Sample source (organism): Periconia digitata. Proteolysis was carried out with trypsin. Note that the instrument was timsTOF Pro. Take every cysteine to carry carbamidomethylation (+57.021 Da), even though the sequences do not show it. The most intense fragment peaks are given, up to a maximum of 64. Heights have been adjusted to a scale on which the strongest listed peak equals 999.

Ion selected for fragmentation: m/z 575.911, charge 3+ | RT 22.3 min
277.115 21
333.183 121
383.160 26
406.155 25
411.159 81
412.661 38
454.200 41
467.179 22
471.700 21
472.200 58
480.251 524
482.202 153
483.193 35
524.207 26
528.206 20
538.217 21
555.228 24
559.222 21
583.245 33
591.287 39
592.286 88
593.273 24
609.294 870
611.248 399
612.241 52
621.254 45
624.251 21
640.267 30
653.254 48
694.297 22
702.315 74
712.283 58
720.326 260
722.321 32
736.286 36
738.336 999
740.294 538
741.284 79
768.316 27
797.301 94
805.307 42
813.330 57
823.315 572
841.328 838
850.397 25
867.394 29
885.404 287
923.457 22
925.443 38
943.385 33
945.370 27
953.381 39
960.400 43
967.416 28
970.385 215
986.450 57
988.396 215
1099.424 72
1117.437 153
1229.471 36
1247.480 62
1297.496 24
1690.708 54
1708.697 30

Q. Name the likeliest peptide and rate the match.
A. SDAHAEETFEEFSAR
P(correct): 99%

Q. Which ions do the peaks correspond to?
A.
277.115 internal FE
333.183 y3
406.155 internal FEE
411.159 b4
454.200 a5
480.251 y4
482.202 b5
559.222 b10^2
591.287 y5-H2O
609.294 y5
720.326 y6-H2O
738.336 y6
813.330 a8
823.315 b8-H2O
841.328 b8
867.394 y7-H2O
885.404 y7
960.400 a9
970.385 b9-H2O
986.450 y8
988.396 b9
1099.424 b10-H2O
1117.437 b10

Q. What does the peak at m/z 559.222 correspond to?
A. m/z 559.222 is assigned as b10^2, that is, the first 10 residues (SDAHAEETFE), charge 2+.

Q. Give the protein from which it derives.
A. Cytochrome c oxidase subunit 6, mitochondrial (PDIGIT_LOCUS3078, A0A9W4U654), residues 41 to 55.

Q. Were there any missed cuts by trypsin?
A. No missed cleavages.